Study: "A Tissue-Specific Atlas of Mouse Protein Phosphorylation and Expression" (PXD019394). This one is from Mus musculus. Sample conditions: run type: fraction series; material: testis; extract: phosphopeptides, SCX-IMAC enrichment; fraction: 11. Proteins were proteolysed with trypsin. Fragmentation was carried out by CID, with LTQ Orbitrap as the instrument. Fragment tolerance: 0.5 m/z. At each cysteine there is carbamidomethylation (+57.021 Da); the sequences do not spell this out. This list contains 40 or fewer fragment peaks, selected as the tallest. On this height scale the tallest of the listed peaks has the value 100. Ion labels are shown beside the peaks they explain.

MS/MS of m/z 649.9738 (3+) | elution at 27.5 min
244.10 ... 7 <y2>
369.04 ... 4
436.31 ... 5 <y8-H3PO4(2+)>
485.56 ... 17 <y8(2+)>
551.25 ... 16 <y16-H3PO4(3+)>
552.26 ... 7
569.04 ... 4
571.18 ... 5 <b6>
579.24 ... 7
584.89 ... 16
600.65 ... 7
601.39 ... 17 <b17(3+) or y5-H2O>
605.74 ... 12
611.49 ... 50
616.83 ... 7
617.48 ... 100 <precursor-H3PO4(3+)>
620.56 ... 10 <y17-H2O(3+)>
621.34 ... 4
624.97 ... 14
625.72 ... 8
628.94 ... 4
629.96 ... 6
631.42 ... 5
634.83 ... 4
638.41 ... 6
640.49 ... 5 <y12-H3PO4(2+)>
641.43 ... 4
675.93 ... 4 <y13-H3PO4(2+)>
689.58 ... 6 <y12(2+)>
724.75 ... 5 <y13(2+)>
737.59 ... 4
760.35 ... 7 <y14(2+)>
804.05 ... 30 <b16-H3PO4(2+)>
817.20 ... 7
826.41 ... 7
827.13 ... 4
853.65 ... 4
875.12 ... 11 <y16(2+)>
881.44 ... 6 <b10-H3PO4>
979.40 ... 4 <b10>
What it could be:
  AKTQAAGPSS(ph)PPRPPT(ph)PK (moderate)
  AKTQAAGPS(ph)SPPRPPT(ph)PK (very weak)
Localization is not certain.
From protein: DNA repair protein XRCC1 (Xrcc1, Q60596)
Location: 437-454
Precursor neutral mass: 1946.900 Da